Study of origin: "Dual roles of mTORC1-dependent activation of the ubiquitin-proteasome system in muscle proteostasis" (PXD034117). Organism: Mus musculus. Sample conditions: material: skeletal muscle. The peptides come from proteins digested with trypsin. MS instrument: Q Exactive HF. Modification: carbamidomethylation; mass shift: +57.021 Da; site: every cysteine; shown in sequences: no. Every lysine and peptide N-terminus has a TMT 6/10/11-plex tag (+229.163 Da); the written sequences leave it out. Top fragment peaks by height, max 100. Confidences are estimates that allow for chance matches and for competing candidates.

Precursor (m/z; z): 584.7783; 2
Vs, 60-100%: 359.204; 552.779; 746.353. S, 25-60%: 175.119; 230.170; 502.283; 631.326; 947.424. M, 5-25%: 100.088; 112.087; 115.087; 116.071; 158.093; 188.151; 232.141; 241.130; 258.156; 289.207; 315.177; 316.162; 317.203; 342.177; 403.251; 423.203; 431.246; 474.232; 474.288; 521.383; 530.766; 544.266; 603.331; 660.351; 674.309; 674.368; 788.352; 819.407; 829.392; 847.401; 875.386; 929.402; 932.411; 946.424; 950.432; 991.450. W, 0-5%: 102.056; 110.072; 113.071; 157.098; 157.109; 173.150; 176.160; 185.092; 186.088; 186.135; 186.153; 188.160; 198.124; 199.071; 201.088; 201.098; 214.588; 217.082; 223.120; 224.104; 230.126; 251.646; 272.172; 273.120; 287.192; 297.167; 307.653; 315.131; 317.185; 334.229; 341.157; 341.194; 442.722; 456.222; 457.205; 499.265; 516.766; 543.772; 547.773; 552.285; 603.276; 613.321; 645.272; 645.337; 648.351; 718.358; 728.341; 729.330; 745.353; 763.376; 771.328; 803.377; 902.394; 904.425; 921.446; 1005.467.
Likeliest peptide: SNAEDTM(ox)R
Posterior probability: 99%
Formula: C42[13C]4H78N13[15N]O19S
Theoretical neutral mass: 1167.5393 Da
Precursor error: +2.4 ppm
Bond coverage: 7 of 7
Protein match: Plectin (Plec, Q9QXS1)
Location: 2098-2105
Taxon: Mus musculus
Residues the ladder does not order: none
Annotated peaks:
102.056	imm. E
112.087	imm. R-NH3
157.109	y1-H2O
158.093	y1-NH3
175.119	y1
230.170	tag ion
258.156	y2-CH4SO
289.207	a1
315.131	int. NAE
317.203	b1
359.204	y3-CH4SO
403.251	a2
423.203	y3
431.246	b2
474.232	y4-CH4SO
474.288	a3
502.283	b3
552.779	parent-CH4SO(2+)
603.276	y5-CH4SO
603.331	a4
613.321	b4-H2O
631.326	b4
674.309	y6-CH4SO
718.358	a5
728.341	b5-H2O
729.330	b5-NH3
746.353	b5
788.352	y7-CH4SO
819.407	a6
829.392	b6-H2O
847.401	b6